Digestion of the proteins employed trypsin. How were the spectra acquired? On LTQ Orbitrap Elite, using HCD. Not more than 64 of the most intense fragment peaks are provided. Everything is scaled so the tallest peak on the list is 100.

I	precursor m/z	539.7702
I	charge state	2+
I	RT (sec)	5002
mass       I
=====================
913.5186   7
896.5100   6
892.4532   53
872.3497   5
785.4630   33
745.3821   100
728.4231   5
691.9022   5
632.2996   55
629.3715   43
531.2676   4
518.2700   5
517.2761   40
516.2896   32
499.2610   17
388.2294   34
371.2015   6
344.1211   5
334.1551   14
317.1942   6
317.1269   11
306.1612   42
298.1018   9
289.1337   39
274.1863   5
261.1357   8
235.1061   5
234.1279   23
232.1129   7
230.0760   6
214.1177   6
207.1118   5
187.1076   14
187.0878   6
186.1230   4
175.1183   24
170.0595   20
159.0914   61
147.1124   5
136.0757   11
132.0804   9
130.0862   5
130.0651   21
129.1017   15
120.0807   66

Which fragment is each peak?
175.1183 (y1 +R) | 317.1942 (y3 +AA) | 388.2294 (y4 +A) | 517.2761 (y5 +E) | 632.2996 (y6 +D) | 745.3821 (y7 +L) | 892.4532 (y8 +F) | 334.1551 (b2 +WF) | 371.2015 (y4-NH3) | 499.2610 (y5-H2O) | 306.1612 (a2) | 214.1177 (internal AAA) | 120.0807 (F immonium) | 159.0914 (W immonium)

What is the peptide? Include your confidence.
WFLDEAAAR - 99%

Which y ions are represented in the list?
y1, y3, y4, y5, y6, y7 and y8.

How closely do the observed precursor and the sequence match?
Calc. m/z 539.7694, error +1.4 ppm.

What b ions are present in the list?
b2.

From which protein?
6-phosphogluconolactonase (PGLS, O95336), residues 238 to 246.